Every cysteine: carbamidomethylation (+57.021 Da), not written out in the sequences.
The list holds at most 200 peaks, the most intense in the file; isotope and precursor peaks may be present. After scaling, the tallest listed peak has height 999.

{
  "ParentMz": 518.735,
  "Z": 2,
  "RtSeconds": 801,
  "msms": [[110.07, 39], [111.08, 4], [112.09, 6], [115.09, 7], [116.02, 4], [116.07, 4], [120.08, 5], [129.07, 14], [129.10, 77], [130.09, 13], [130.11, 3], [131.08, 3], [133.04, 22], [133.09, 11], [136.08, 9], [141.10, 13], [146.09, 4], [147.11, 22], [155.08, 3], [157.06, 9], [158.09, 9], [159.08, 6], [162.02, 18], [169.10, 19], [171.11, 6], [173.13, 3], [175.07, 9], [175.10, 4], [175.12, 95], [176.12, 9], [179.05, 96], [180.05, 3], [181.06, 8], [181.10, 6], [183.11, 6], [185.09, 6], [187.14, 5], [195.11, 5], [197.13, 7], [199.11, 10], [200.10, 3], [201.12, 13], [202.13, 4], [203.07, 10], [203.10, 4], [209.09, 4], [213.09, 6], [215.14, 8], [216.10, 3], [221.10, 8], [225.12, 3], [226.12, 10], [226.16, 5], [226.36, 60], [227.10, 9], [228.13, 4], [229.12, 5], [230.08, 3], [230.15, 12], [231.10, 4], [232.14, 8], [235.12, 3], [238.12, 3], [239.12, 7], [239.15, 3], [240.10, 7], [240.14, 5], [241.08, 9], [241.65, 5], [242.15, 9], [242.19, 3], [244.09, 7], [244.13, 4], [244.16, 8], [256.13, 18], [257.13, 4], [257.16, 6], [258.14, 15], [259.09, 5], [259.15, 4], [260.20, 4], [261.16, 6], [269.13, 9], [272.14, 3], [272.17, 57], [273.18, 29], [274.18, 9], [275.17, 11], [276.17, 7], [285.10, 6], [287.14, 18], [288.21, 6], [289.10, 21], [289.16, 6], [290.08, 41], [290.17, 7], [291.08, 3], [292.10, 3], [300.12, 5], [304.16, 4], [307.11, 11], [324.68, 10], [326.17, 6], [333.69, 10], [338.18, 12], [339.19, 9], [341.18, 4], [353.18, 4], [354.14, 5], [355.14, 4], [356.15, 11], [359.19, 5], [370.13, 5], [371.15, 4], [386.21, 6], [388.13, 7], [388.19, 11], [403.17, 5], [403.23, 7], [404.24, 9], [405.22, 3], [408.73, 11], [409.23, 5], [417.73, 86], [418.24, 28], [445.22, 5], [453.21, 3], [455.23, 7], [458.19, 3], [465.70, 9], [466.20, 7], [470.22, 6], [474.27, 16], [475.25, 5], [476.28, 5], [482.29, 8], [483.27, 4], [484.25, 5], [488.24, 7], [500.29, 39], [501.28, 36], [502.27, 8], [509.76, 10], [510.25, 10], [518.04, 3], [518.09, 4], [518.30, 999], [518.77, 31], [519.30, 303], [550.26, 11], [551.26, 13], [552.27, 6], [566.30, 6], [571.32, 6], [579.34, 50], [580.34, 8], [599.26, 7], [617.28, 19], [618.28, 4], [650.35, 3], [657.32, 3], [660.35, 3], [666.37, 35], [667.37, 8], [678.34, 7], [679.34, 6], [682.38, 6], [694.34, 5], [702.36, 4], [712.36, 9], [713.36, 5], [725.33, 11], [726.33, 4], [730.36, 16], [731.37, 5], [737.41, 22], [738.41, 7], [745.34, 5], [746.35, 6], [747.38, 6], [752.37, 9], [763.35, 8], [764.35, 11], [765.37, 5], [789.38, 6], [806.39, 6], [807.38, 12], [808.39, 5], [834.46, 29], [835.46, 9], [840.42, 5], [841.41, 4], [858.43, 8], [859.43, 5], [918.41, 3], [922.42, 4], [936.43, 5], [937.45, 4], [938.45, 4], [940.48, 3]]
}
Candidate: TKEEELQC
Confidence: 0.90
Could also be: -
Theoretical neutral mass: 1035.4543 Da | Order not shown by the fragments: T1-K2
Ion assignments:
* 133.04 = C(cam) immonium
* 179.05 = y1
* 180.05 = y1 M+1
* 230.15 = b2
* 289.10 = y2-H2O
* 290.08 = y2-NH3
* 291.08 = y2-NH3 M+1
* 307.11 = y2
* 341.18 = b3-H2O
* 359.19 = b3
* 403.17 = y3-NH3
* 470.22 = b4-H2O
* 488.24 = b4
* 599.26 = b5-H2O
* 617.28 = b5
* 618.28 = b5 M+1
* 712.36 = b6-H2O
* 713.36 = b6-H2O M+1
* 730.36 = b6
* 731.37 = b6 M+1
* 840.42 = b7-H2O
* 858.43 = b7
* 859.43 = b7 M+1

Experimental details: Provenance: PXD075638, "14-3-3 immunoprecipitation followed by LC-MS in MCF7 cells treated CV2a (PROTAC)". The analysed material came from Homo sapiens. The study tests whether a molecular glue-based PROTAC (CV2a), linking a 14-3-3/ERα stabilizer to a VHL ligand, stabilizes the 14-3-3/ERα complex in cells. MCF7 cells were treated with vehicle (DMSO) or 10 µM CV2a for 6 or 24 h, and endogenous 14-3-3 was immunoprecipitated and its interactors were profiled by label-free LC-MS/MS. Sample details: strain: MCF7; material: cells; extract: pan-14-3-3 immunoprecipitation. For digestion, trypsin was used. Which instrument and fragmentation? Orbitrap Exploris 480 and HCD.